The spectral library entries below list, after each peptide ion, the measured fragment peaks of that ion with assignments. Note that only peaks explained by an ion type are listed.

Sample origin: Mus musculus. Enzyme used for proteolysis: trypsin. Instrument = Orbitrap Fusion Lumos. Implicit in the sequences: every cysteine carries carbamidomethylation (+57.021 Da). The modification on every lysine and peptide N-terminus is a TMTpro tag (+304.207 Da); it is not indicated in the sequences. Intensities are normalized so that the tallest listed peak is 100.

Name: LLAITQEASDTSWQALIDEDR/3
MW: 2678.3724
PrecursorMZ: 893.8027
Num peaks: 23
101.072 19 imm(Q)
102.056 18 imm(E)
158.092 13 y1-NH3+
159.092 29 imm(W)
175.120 51 y1+
200.105 10 int(QA)
230.116 24 int(TQ)
273.121 12 y2-NH3+
305.218 18 cleaved tag
359.155 13 int(TQE)
418.301 49 b1+
419.192 37 y3+
531.384 43 b2+
534.219 35 y4+
602.425 100 b3+
647.299 18 y5+
715.505 83 b4+
798.546 19 b5-H2O+
816.553 30 b5+
831.421 35 y7+
944.617 12 b6+
959.491 21 y8+
1232.600 12 y10+
Probability correct: 0.99

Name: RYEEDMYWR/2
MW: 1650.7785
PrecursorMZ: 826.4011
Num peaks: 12
136.077 22 imm(Y)
158.093 20 y1-NH3+
159.093 31 imm(W)
175.120 100 y1+
305.217 20 cleaved tag
499.250 24 b5++
655.309 84 y4+
817.888 40 precursor-NH3++
899.386 17 y6+
980.474 25 b5-NH3+
997.499 49 b5+
1191.491 16 y8+
Probability correct: 0.98

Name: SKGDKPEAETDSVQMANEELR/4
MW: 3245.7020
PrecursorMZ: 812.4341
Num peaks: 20
101.071 24 imm(Q)
175.120 100 y1+
288.205 72 y2+
305.216 69 cleaved tag
417.247 24 y3+
498.804 56 b4++
619.032 20 b9+++
660.332 38 y5+
691.060 44 b11+++
691.391 77 b11+++ iso1
720.072 25 b12+++
731.370 77 y6+
753.089 19 b13+++
862.411 86 y7+
973.448 24 y8-NH3+
990.472 84 y8+
996.611 21 b4+
1176.574 68 y10+
1392.664 21 y12+
1393.658 27 y12+ iso1
Probability correct: 0.99